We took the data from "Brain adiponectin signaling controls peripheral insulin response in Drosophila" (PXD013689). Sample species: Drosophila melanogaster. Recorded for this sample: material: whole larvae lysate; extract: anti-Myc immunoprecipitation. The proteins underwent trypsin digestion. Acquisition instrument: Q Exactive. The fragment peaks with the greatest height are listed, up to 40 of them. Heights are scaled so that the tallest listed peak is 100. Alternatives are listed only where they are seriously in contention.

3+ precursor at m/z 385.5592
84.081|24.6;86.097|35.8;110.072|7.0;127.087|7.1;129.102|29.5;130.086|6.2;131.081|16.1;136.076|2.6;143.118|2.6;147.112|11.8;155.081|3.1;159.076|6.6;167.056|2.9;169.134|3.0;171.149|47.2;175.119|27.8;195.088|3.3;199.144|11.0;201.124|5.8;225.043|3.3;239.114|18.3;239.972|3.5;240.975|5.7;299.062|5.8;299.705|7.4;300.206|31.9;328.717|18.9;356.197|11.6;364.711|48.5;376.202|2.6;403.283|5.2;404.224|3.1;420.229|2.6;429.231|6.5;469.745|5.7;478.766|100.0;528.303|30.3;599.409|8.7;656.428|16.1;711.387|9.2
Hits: {"VVVEPARGTAR": "firm, 99%"}
Chemical formula: C49H87N17O15 | Error: -0.9 ppm | Cleavages seen: 6 of 10 | Protein match: Serine-arginine protein 55 (B52, P26686) | Position in protein: 67-77 | Neutral mass: 1153.656 Da | Residues the ladder does not order: P5-R7, G8-A10
Assigned peaks:
y1 +R: 175.12
y4 +GTA: 404.22
y7++ +PAR: 364.71
y8++ +E: 429.23
y9++ +V: 478.77
y10++ +V: 528.30
b2 +VV: 199.14
y7-NH3: 711.39
y7-NH3++: 356.20
y8-H2O++: 420.23
a2: 171.15
internal GT-CO: 131.08
internal GT: 159.08